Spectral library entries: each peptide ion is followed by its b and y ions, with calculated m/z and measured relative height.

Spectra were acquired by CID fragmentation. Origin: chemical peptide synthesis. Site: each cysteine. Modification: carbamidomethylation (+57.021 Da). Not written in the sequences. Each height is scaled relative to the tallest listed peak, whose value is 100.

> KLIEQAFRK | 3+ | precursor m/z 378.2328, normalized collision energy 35
(147.113 2%) <y1>
(152.111 1%) <y2++>
(242.186 1%) <b2>
(261.163 5%) <y4++>
(303.214 2%) <y2>
(306.689 2%) <b5++>
(325.193 17%) <y5++>
(342.208 1%) <b6++>
(355.270 2%) <b3>
(389.714 5%) <y6++>
(446.256 44%) <y7++>
(450.282 16%) <y3>
(484.313 9%) <b4>
(502.798 100%) <y8++>
(521.319 13%) <y4>
(612.372 2%) <b5>
(649.378 3%) <y5>
(683.409 1%) <b6>
(778.421 3%) <y6>
(830.477 1%) <b7>
(891.505 1%) <y7>

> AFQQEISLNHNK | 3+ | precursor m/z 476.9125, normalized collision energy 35
(147.113 1%) <y1>
(219.113 12%) <b2>
(256.632 1%) <y4++>
(261.156 1%) <y2>
(313.174 1%) <y5++>
(347.171 2%) <b3>
(356.690 3%) <y6++>
(413.233 3%) <y7++>
(512.258 2%) <y4>
(541.783 20%) <y9++>
(584.791 1%) <b10++>
(604.273 2%) <b5>
(605.812 100%) <y10++>
(625.342 1%) <y5>
(641.812 1%) <b11++>
(679.347 8%) <y11++>
(712.374 3%) <y6>
(717.357 1%) <b6>
(804.389 1%) <b7>
(825.458 1%) <y7>
(917.473 1%) <b8>
(954.500 1%) <y8>
(1031.516 1%) <b9>
(1082.559 1%) <y9>

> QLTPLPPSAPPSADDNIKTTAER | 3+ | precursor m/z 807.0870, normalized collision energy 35
(242.150 2%) <b2>
(289.151 1%) <y5++>
(304.162 1%) <y2>
(343.198 6%) <b3>
(353.198 1%) <y6++>
(375.199 1%) <y3>
(409.740 1%) <y7++>
(440.250 1%) <b4>
(466.762 2%) <y8++>
(476.246 1%) <y4>
(524.275 3%) <y9++>
(553.334 7%) <b5>
(577.294 2%) <y5>
(617.307 1%) <y11++>
(650.387 1%) <b6>
(660.823 3%) <y12++>
(705.389 3%) <y6>
(709.350 2%) <y13++>
(747.440 1%) <b7>
(757.876 23%) <y14++>
(793.394 3%) <y15++>
(818.473 1%) <y7>
(834.472 1%) <b8>
(836.910 2%) <y16++>
(885.437 5%) <y17++>
(905.509 2%) <b9>
(921.983 1%) <b18++>
(932.516 1%) <y8>
(933.963 100%) <y18++>
(972.507 1%) <b19++>
(990.505 3%) <y19++>
(1002.562 1%) <b10>
(1039.032 73%) <y20++>
(1047.543 2%) <y9>
(1058.550 1%) <b21++>
(1089.556 19%) <y21++>
(1099.615 1%) <b11>
(1123.071 1%) <b22++>
(1146.098 1%) <y22++>
(1162.570 1%) <y10>
(1186.647 1%) <b12>
(1233.607 1%) <y11>
(1257.684 1%) <b13>
(1320.639 1%) <y12>
(1372.711 1%) <b14>
(1417.692 1%) <y13>
(1514.745 1%) <y14>
(1585.782 1%) <y15>
(1601.781 1%) <b16>
(1769.866 1%) <y17>

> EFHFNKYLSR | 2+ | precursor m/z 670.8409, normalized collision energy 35
(262.151 3%) <y2>
(277.118 1%) <b2>
(333.700 1%) <y5++>
(338.148 1%) <b5++>
(375.235 8%) <y3>
(390.722 1%) <y6++>
(402.195 1%) <b6++>
(414.177 14%) <b3>
(464.256 3%) <y7++>
(483.727 1%) <b7++>
(532.785 100%) <y8++>
(538.298 20%) <y4>
(540.269 1%) <b8++>
(561.246 6%) <b4>
(583.785 1%) <b9++>
(606.320 48%) <y9++>
(666.393 5%) <y5>
(675.289 1%) <b5>
(780.436 33%) <y6>
(803.383 4%) <b6>
(927.505 42%) <y7>
(966.447 1%) <b7>
(1064.564 5%) <y8>
(1079.531 2%) <b8>
(1166.563 2%) <b9>
(1211.632 1%) <y9>

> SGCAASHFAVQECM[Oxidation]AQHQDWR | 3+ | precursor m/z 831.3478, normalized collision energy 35
(302.646 1%) <y4++>
(305.091 1%) <b3>
(336.132 1%) <b7++>
(361.198 34%) <y2>
(371.175 1%) <y5++>
(376.129 1%) <b4>
(435.204 1%) <y6++>
(445.185 1%) <b9++>
(447.166 1%) <b5>
(476.225 1%) <y3>
(534.198 1%) <b6>
(544.241 1%) <y8++>
(558.748 1%) <b11++>
(604.284 5%) <y4>
(623.269 1%) <b12++>
(624.256 3%) <y9++>
(671.257 2%) <b7>
(688.777 2%) <y10++>
(703.285 1%) <b13++>
(741.343 5%) <y5>
(752.806 2%) <y11++>
(776.802 1%) <b14++>
(802.341 2%) <y12++>
(812.321 1%) <b15++>
(818.325 3%) <b8>
(837.859 1%) <y13++>
(869.401 3%) <y6>
(876.350 1%) <b16++>
(889.362 3%) <b9>
(911.393 8%) <y14++>
(940.438 3%) <y7>
(944.880 5%) <b17++>
(979.923 9%) <y15++>
(988.431 5%) <b10>
(1008.909 5%) <b18++>
(1023.439 15%) <y16++>
(1058.957 8%) <y17++>
(1066.423 100%) <b19++>
(1087.474 1%) <y8>
(1094.476 8%) <y18++>
(1116.489 3%) <b11>
(1159.462 3%) <b20++>
(1174.491 1%) <y19++>
(1245.532 3%) <b12>
(1247.504 2%) <y9>
(1376.547 1%) <y10>
(1405.562 1%) <b13>
(1504.606 1%) <y11>
(1552.598 1%) <b14>
(1603.674 1%) <y12>
(1623.635 1%) <b15>
(1674.711 1%) <y13>
(1751.693 1%) <b16>
(1821.780 1%) <y14>

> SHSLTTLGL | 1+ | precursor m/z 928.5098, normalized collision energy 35
(302.207 1%) <y3>
(312.130 2%) <b3>
(403.255 2%) <y4>
(425.214 5%) <b4>
(504.303 2%) <y5>
(526.262 10%) <b5>
(617.387 4%) <y6>
(627.310 16%) <b6>
(704.419 45%) <y7>
(740.394 100%) <b7>
(797.415 46%) <b8>
(841.478 1%) <y8>

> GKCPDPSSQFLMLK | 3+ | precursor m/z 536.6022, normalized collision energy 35
(186.124 6%) <b2>
(196.122 1%) <y3++>
(222.107 1%) <b4++>
(252.664 1%) <y4++>
(260.197 7%) <y2>
(279.621 4%) <b5++>
(326.199 4%) <y5++>
(328.147 8%) <b6++>
(346.154 3%) <b3>
(371.663 21%) <b7++>
(390.228 5%) <y6++>
(391.237 13%) <y3>
(415.179 16%) <b8++>
(433.744 21%) <y7++>
(443.207 2%) <b4>
(479.208 35%) <b9++>
(504.321 18%) <y4>
(525.786 100%) <y9++>
(552.743 11%) <b10++>
(558.234 51%) <b5>
(583.300 3%) <y10++>
(609.285 12%) <b11++>
(631.826 8%) <y11++>
(651.390 26%) <y5>
(655.287 6%) <b6>
(674.805 16%) <b12++>
(711.841 12%) <y12++>
(731.347 22%) <b13++>
(742.319 10%) <b7>
(775.889 1%) <y13++>
(779.448 17%) <y6>
(829.351 3%) <b8>
(866.480 15%) <y7>
(953.512 2%) <y8>
(957.409 2%) <b9>
(1050.565 1%) <y9>
(1104.478 1%) <b10>

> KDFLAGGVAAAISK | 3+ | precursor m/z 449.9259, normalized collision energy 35
(147.113 1%) <y1>
(209.637 1%) <y4++>
(234.145 5%) <y2>
(244.129 1%) <b2>
(245.155 2%) <y5++>
(280.674 28%) <y6++>
(288.163 2%) <b5++>
(316.674 2%) <b6++>
(330.208 8%) <y7++>
(345.184 6%) <b7++>
(347.229 8%) <y3>
(358.719 5%) <y8++>
(387.229 9%) <y9++>
(391.198 1%) <b3>
(394.719 70%) <b8++>
(418.266 20%) <y4>
(422.748 3%) <y10++>
(430.237 51%) <b9++>
(465.756 8%) <b10++>
(479.290 1%) <y11++>
(489.303 39%) <y5>
(501.274 11%) <b11++>
(504.282 5%) <b4>
(552.824 4%) <y12++>
(557.816 13%) <b12++>
(560.340 100%) <y6>
(575.319 10%) <b5>
(601.332 7%) <b13++>
(610.338 1%) <y13++>
(632.340 4%) <b6>
(659.409 3%) <y7>
(689.362 33%) <b7>
(716.430 1%) <y8>
(773.452 2%) <y9>
(788.430 21%) <b8>
(844.489 1%) <y10>
(859.467 2%) <b9>
(930.504 1%) <b10>
(1001.541 1%) <b11>